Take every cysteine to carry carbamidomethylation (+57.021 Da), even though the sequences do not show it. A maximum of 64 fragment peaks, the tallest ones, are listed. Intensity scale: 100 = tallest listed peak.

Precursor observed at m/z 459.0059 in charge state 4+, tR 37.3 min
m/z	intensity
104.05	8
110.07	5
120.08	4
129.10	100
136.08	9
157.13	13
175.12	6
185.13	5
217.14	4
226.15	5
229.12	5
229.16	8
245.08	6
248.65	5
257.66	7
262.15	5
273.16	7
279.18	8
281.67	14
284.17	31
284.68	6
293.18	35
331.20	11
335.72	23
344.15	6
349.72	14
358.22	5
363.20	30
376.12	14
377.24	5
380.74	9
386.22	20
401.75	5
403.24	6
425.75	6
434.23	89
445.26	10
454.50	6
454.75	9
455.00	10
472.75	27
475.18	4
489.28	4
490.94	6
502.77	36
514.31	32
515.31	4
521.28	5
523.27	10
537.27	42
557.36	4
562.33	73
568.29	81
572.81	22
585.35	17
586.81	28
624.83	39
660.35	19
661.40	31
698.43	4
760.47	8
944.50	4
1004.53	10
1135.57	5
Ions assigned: [(175.12, "y1+"), (262.15, "y2+"), (363.20, "y3+"), (434.23, "y4+"), (562.33, "y5+"), (281.67, "y5++"), (661.40, "y6+"), (331.20, "y6++"), (760.47, "y7+"), (380.74, "y7++"), (445.26, "y8++"), (1004.53, "y9+"), (502.77, "y9++"), (1135.57, "y10+"), (568.29, "y10++"), (624.83, "y11++"), (660.35, "y12++"), (386.22, "b4+"), (514.31, "b5+"), (257.66, "b5++"), (585.35, "b6+"), (293.18, "b6++"), (698.43, "b7+"), (349.72, "b7++"), (944.50, "b9+"), (472.75, "b9++"), (537.27, "b10++"), (586.81, "b11++"), (490.94, "b14+++"), (273.16, "y5-NH3++"), (248.65, "b5-H2O++"), (284.17, "b6-H2O++"), (358.22, "a4+"), (454.50, "parent-H2O++++"), (454.75, "parent-NH3++++"), (157.13, "int(AL-CO)"), (185.13, "int(AL)"), (229.12, "int(EV)"), (245.08, "int(DE)"), (344.15, "int(DEV)"), (376.12, "int(MDE)"), (475.18, "int(MDEV)"), (104.05, "M immonium"), (455.00, "parent-NH3++++ M+1")]
Leading candidate: ARGTKALMDEVVKATSR
ID confidence: confident
Mods: none; Mass error: +0.4 ppm; Cleavages seen: 13 of 16; Protein: Phosphoglycerate kinase 1 (PGK1, P00558); Position in protein: 349-365; Organism: Homo sapiens; Order taken from the database: A1-T4

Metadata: Taxon: Homo sapiens. Spectra were acquired by HCD fragmentation.